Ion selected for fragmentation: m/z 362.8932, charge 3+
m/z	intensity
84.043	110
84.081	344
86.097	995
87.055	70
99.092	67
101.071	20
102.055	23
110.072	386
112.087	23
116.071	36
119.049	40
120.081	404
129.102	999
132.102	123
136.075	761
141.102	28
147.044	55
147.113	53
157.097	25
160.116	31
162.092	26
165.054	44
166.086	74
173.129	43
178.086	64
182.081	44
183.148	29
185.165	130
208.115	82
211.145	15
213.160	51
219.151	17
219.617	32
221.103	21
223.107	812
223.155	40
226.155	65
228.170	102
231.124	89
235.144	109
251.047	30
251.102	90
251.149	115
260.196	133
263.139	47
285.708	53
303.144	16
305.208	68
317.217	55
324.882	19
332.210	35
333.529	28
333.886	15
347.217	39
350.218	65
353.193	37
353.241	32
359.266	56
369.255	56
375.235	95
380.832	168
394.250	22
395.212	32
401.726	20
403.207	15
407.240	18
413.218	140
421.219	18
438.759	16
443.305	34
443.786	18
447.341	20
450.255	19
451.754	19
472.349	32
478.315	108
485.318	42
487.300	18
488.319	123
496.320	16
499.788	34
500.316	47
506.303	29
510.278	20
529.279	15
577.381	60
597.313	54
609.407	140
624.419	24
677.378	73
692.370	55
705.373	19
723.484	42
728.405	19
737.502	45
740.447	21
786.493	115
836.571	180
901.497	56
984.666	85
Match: SYVKHLVKL (confident)
Modified residues: none; Chemical formula: C52H87N13O12; Monoisotopic mass: 1085.6597 Da; Matched intensity: 54%; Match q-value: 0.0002; Protein match: Tyrosine-protein phosphatase non-receptor type 13 (PTPN13, Q12923); Protein positions: 167-175; Protein's organism: Homo sapiens; Residues the ladder does not order: none
Fragment matches: Imm-L/I (86.097) | a(2) (223.107) | Imm-Y (136.075) | Imm-H (110.072) | Imm-K-NH3 (84.081) | y(7) (836.571) | y(5) (609.407) | y(2) (260.196) | internal-LV-CO (185.165) | y(1) (132.102) | internal-HL (251.149) | internal-YV-CO (235.144) | internal-VKHL (478.315) | internal-VK (228.170) | b(2) (251.102) | b(4)-NH3++ (231.124) | y(5)++ (305.208) | internal-HLV (350.218) | y(3) (359.266) | y(6)++ (369.255) | b(5)-H2O (597.313) | internal-LV (213.160) | internal-YV (263.139) | y(8)++ (500.316) | y(6) (737.502) | internal-HL-CO (223.155) | y(4) (472.349) | b(6) (728.405) | y(8)+++ (333.886)

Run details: Material from Homo sapiens was analysed. Sample conditions: extract: MHC class I immunoprecipitated peptides. Measurement was carried out with no protease digestion. Spectra from orbitrap.